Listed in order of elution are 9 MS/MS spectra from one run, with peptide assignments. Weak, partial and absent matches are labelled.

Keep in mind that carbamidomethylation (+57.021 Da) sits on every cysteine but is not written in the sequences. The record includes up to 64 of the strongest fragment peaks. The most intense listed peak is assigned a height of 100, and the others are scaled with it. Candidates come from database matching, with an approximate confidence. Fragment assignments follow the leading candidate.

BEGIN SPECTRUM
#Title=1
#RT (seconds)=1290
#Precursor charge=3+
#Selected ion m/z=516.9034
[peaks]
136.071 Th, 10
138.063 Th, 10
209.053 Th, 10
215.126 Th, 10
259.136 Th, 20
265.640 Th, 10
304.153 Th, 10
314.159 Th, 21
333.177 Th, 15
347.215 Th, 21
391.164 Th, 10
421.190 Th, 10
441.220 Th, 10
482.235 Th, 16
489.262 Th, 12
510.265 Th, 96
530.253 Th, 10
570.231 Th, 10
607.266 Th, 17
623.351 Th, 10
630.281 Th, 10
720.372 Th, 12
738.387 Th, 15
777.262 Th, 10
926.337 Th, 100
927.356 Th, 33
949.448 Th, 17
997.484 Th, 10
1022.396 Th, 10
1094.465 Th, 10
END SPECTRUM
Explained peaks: 259.136: y2-NH3 | 482.235: y8-H2O(2+) | 510.265: y4 | 623.351: y5 | 720.372: y6-H2O | 738.387: y6 | 926.337: b8 | 1022.396: b9-NH3
Peptide call: VHEDSENDLYATR
Chance of being right: 0.90
Monoisotopic mass: 1547.6852 Da | Source protein: Chloride intracellular channel protein (Clic5, A0A668KLB7) | Species: Mus musculus

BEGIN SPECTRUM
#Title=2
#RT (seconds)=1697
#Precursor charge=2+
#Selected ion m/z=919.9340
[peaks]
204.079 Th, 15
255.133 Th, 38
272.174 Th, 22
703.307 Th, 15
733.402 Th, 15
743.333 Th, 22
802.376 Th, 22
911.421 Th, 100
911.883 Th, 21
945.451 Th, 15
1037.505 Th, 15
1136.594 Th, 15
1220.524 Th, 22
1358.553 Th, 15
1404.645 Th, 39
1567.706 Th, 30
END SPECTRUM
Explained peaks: 272.174: y2 | 703.307: b6 | 733.402: y6 | 802.376: b7 | 911.421: prec-NH3(2+) | 1220.524: b11 | 1404.645: b13 | 1567.706: b14
Peptide call: RVCGTEVGCSNIAYPR
Chance of being right: 0.90
Monoisotopic mass: 1837.8563 Da | Source protein: Sodium/glucose cotransporter 2 (Slc5a2, Q923I7) | Species: Mus musculus

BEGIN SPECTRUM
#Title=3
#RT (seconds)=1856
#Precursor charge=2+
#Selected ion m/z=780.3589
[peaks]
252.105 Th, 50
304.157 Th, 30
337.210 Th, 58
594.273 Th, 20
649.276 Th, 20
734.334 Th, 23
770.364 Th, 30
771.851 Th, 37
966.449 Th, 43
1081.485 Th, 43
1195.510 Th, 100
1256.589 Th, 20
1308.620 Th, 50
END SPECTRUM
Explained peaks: 252.105: b3 | 304.157: y2 | 594.273: b6 | 649.276: y5 | 771.851: prec-NH3(2+) | 966.449: y8 | 1081.485: y9 | 1195.510: y10 | 1308.620: y11
Peptide call: GGHINDGFLTEDER
Chance of being right: 0.90
Monoisotopic mass: 1558.7012 Da | Source protein: Collectrin (Cltrn, Q9ESG4) | Species: Mus musculus

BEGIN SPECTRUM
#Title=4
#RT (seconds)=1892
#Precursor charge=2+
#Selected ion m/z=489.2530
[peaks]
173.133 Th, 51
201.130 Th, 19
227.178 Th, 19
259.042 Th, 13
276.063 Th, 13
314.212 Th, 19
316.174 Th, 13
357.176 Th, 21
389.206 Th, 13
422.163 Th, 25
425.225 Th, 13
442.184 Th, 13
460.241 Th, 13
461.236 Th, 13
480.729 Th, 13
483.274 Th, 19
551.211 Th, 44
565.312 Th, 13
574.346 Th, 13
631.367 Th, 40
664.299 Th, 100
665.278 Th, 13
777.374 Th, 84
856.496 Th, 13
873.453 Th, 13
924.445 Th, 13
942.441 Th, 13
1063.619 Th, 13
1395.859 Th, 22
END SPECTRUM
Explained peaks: 276.063: int. CD | 314.212: b3 | 422.163: y3 | 551.211: y4 | 664.299: y5 | 777.374: y6 | 873.453: y7-NH3
Peptide call: SLLLECDK
Chance of being right: 0.99
Monoisotopic mass: 976.4899 Da | Source protein: Unconventional myosin-VIIb (Myo7b, Q99MZ6) | Species: Mus musculus

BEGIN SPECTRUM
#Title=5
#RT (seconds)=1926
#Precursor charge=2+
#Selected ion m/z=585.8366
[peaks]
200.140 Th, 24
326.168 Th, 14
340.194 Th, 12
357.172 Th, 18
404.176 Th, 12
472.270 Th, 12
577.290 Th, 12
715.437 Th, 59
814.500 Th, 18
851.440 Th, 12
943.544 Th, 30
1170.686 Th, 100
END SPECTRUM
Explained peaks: 200.140: a2 | 357.172: b3 | 472.270: y8(2+) | 715.437: y6 | 814.500: y7 | 943.544: y8
Peptide call: NIEVPFKPAR
Chance of being right: 0.90
Monoisotopic mass: 1169.6557 Da | Source protein: Cytoplasmic aconitate hydratase (Aco1, P28271) | Species: Mus musculus

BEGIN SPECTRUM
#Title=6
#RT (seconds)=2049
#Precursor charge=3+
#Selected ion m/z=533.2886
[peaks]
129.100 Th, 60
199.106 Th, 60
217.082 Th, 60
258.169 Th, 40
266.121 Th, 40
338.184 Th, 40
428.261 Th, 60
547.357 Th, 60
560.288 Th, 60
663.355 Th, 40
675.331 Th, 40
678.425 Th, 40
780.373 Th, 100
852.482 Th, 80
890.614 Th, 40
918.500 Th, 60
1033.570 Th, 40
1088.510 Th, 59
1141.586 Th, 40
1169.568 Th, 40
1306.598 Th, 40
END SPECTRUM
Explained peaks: 338.184: int. SIH | 560.288: b6 | 663.355: y12(2+) | 678.425: y6 | 852.482: y8
Peptide call: KGSMGVWSSIHPALK
Chance of being right: 0.90
Monoisotopic mass: 1596.8446 Da | Source protein: Sodium-dependent neutral amino acid transporter B(0)AT1 (Slc6a19, Q9D687) | Species: Mus musculus

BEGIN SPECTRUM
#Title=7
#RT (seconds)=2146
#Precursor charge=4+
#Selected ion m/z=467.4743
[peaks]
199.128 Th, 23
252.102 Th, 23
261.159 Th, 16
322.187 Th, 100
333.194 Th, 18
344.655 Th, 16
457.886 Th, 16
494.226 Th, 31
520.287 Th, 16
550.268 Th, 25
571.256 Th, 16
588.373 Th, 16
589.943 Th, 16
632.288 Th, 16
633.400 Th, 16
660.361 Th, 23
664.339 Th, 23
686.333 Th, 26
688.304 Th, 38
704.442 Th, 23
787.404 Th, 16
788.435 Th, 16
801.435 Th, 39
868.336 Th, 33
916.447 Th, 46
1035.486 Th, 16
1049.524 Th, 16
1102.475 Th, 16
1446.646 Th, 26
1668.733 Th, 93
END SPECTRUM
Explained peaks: 322.187: y2 | 457.886: y12(3+) | 494.226: y4 | 589.943: y15(3+) | 686.333: y12(2+) | 688.304: y6 | 1668.733: y14
Peptide call: VVCHPTAWDLGHGDFR
Chance of being right: 0.90
Monoisotopic mass: 1865.8631 Da | Source protein: Angiotensin-converting enzyme 2 (Ace2, Q8R0I0) | Species: Mus musculus

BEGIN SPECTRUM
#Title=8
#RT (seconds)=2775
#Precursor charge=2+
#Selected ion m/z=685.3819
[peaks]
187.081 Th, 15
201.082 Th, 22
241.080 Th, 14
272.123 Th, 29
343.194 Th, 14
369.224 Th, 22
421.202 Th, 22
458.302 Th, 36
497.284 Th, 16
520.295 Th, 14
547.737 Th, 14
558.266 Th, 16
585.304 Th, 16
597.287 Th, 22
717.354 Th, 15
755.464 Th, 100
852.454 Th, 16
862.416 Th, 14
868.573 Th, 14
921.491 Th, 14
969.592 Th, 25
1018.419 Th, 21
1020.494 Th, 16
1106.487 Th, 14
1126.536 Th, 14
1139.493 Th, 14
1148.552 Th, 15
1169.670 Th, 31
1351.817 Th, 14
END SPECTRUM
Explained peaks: 272.123: b3 | 597.287: b6-H2O | 755.464: y7 | 969.592: y9 | 1169.670: y11
Peptide call: AEAETLPSLPITK
Chance of being right: 0.90
Monoisotopic mass: 1368.7500 Da | Source protein: Bifunctional 3'-phosphoadenosine 5'-phosphosulfate synthase 2 (Papss2, O88428) | Species: Mus musculus

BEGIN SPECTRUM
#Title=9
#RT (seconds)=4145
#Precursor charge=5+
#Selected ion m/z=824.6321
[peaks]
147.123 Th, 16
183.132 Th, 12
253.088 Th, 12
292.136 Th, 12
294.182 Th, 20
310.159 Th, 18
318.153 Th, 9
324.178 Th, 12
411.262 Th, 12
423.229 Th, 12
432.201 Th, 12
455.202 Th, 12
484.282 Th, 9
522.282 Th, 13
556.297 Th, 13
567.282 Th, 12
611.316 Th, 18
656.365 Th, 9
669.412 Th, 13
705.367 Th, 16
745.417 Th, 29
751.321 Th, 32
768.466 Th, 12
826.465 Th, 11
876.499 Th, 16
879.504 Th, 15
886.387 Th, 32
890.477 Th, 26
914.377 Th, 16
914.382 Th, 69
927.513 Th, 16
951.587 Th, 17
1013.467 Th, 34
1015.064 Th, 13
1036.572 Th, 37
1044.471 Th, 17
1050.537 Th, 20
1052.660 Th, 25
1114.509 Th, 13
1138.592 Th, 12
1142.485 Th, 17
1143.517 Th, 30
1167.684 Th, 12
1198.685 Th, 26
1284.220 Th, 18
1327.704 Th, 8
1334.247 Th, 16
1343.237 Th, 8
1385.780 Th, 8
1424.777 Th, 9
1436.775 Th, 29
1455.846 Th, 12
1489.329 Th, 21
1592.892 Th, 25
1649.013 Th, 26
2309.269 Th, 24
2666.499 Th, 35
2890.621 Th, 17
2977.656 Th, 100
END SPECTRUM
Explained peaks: 294.182: y2 | 318.153: a3 | 411.262: int. PTIV | 751.321: b7 | 886.387: a8 | 914.382: b8 | 1013.467: b9 | 1142.485: b10 | 1198.685: y10 | 1327.704: y11 | 1489.329: y27(2+) | 2977.656: y27
Peptide call: VMDHPGNYVEPTIVTGLAHDAPIVHQETFAPILYVFK
Chance of being right: 0.60

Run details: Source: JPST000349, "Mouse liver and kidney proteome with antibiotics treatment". The analysed material came from Mus musculus. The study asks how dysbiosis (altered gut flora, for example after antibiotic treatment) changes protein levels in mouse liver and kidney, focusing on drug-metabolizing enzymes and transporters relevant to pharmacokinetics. Liver and kidney membrane fractions (crude and plasma membrane), digested and analysed on a TripleTOF 5600 in information-dependent acquisition mode. The digestion used trypsin. The instrument used was TripleTOF 5600.